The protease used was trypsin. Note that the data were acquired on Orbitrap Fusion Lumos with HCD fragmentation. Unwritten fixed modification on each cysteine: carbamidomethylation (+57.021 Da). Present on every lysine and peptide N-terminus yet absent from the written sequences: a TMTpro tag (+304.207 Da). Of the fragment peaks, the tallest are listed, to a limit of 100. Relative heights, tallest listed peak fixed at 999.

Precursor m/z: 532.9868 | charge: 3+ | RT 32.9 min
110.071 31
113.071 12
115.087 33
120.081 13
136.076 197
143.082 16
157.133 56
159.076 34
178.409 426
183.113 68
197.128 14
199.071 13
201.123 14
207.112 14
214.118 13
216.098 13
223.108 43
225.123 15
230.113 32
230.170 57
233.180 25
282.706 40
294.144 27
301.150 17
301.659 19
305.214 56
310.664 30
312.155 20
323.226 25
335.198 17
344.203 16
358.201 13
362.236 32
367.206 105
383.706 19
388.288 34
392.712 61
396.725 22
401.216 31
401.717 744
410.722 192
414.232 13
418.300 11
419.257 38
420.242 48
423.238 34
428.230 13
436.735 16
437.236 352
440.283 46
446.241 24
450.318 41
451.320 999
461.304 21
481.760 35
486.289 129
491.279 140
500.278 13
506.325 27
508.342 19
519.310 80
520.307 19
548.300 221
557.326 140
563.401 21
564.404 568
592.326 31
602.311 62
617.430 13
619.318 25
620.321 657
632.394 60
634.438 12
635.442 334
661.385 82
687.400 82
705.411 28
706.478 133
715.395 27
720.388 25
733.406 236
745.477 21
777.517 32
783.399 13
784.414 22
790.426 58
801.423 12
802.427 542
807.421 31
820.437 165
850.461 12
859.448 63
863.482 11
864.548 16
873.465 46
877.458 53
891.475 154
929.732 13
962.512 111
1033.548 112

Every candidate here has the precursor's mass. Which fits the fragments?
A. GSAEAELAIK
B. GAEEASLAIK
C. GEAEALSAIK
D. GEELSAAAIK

(D)

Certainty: very high, 99%
Peaks accounted for: 115.09 = AA-28 internal | 143.08 = AA internal | 159.08 = SA internal | 183.11 = LS-18 internal | 201.12 = LS internal | 214.12 = AAA internal | 230.11 = SAA internal | 282.71 = y2^2+ | 301.15 = SAAA internal | 305.21 = whole tag | 362.24 = b1 | 451.32 = y1 | 491.28 = b2 | 564.40 = y2 | 592.33 = a3 | 602.31 = b3-18 | 617.43 = y3-18 | 620.32 = b3 | 635.44 = y3 | 705.41 = a4 | 706.48 = y4 | 715.40 = b4-18 | 733.41 = b4 | 777.52 = y5 | 802.43 = b5-18 | 820.44 = b5 | 863.48 = a6 | 864.55 = y6 | 873.47 = b6-18 | 891.48 = b6 | 962.51 = b7 | 1033.55 = b8